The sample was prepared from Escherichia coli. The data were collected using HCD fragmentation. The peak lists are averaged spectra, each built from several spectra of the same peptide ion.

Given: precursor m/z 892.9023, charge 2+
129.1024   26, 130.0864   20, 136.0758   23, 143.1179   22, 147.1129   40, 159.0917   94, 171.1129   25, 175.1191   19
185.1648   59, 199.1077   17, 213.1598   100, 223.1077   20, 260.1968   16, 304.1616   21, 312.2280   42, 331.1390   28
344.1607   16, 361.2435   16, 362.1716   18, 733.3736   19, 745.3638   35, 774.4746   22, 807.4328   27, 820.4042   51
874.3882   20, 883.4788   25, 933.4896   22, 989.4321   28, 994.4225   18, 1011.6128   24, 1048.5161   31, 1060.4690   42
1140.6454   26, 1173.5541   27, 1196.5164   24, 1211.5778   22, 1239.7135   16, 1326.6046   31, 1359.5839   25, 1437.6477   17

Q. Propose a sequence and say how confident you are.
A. SGWQDYDISSGDDLVK (99%)

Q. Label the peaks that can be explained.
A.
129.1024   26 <y1-18>, 130.0864   20 <y1-17>, 136.0758   23 <immonium Y>, 143.1179   22 <none>, 147.1129   40 <y1>, 159.0917   94 <immonium W>, 171.1129   25 <none>, 175.1191   19 <none>
185.1648   59 <none>, 199.1077   17 <none>, 213.1598   100 <none>, 223.1077   20 <none>, 260.1968   16 <none>, 304.1616   21 <none>, 312.2280   42 <none>, 331.1390   28 <b3>
344.1607   16 <none>, 361.2435   16 <none>, 362.1716   18 <none>, 733.3736   19 <y7>, 745.3638   35 <none>, 774.4746   22 <none>, 807.4328   27 <none>, 820.4042   51 <y8>
874.3882   20 <none>, 883.4788   25 <none>, 933.4896   22 <y9>, 989.4321   28 <none>, 994.4225   18 <none>, 1011.6128   24 <none>, 1048.5161   31 <y10>, 1060.4690   42 <none>
1140.6454   26 <none>, 1173.5541   27 <none>, 1196.5164   24 <none>, 1211.5778   22 <y11>, 1239.7135   16 <none>, 1326.6046   31 <y12>, 1359.5839   25 <none>, 1437.6477   17 <y13-17>